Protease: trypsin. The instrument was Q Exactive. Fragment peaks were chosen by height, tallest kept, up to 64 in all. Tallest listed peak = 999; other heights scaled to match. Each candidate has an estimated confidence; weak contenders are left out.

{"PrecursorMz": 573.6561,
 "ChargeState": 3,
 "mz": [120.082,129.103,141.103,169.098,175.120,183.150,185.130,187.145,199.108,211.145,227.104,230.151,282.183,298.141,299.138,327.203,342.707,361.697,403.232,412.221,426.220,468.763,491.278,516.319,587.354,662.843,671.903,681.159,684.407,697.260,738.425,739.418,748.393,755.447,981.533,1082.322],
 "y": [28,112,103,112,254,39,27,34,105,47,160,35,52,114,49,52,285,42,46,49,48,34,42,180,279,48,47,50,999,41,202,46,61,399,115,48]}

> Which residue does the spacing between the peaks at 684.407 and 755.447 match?
Peak-to-peak difference 71.040; matches alanine (A), residue mass 71.037.

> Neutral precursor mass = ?
A neutral mass of 1717.946 Da follows from (m/z − 1.00728) × 3.

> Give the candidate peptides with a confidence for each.
#1 LPTKPSNPEAPALLDR | 0.99

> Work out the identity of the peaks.
141.10: int AP-CO | 169.10: int AP | 175.12: y1+ | 183.15: a2+ | 185.13: int AL | 199.11: int PT | 211.15: b2+ | 227.10: int PE | 230.15: int TK | 282.18: int PAL | 298.14: int PEA | 299.14: int PSN | 327.20: int PTK | 342.71: y6++ | 403.23: y3+ | 491.28: y9++ | 516.32: y4+ | 587.35: y5+ | 684.41: y6+ | 738.43: b7+ | 755.45: y7+ | 981.53: y9+